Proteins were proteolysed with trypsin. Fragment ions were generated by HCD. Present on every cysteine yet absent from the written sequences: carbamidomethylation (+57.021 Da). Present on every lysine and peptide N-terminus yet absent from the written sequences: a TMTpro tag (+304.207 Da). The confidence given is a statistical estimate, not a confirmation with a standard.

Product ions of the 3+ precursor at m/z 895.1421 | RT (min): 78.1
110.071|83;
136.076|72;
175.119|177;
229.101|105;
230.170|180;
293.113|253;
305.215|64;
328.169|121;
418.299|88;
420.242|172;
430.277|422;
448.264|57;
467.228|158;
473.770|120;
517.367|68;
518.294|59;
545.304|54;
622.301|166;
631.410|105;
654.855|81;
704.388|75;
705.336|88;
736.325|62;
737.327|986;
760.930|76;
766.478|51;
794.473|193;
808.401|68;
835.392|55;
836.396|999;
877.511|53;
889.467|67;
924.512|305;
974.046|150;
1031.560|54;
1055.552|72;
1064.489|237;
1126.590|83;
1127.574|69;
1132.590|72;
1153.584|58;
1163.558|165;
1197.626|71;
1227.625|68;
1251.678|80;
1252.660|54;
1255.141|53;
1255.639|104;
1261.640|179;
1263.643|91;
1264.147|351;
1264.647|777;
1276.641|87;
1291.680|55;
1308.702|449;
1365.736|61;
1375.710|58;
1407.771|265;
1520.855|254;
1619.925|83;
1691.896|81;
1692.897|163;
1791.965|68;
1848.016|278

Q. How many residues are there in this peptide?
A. A total of 19 residues.

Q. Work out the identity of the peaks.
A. 175.119 [y1]; 229.101 [int PM]; 305.215 [whole tag]; 328.169 [int VPM]; 420.242 [b1]; 430.277 [y4]; 545.304 [y5]; 622.301 [b3]; 654.855 [y9 2+]; 704.388 [y10 2+]; 705.336 [y6]; 737.327 [b4]; 760.930 [y11 2+]; 808.401 [a5]; 836.396 [b5]; 889.467 [precursor-NH3 3+]; 924.512 [y14 2+]; 974.046 [y15 2+]; 1031.560 [y16 2+]; 1064.489 [b7]; 1127.574 [b15 2+]; 1132.590 [y18 2+]; 1163.558 [b8]; 1251.678 [y8]; 1255.141 [b18 2+]; 1255.639 [b18 2+ M+1]; 1276.641 [b9]; 1291.680 [y9-NH3]; 1308.702 [y9]; 1375.710 [b10]; 1407.771 [y10]; 1520.855 [y11]; 1619.925 [y12]; 1848.016 [y14]

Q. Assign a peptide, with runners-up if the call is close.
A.
1) DSDDVPMVLVGNKCDLAAR	very strong, 99%

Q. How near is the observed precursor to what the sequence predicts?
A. The error is +2.9 ppm, given a calculated m/z of 895.1395.

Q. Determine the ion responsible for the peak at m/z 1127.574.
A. That peak, m/z 1127.574, is b15 2+: the first 15 residues (DSDDVPMVLVGNKCD), charge 2+.

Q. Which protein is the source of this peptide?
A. GTPase HRas (Hras, Q61411, Mus musculus), residues 105 to 123 (other genes whose proteins hold it: 1).

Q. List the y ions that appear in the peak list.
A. y1, y4, y5, y6, y8, y9, y10, y11, y12, y14, y15, y16 and y18.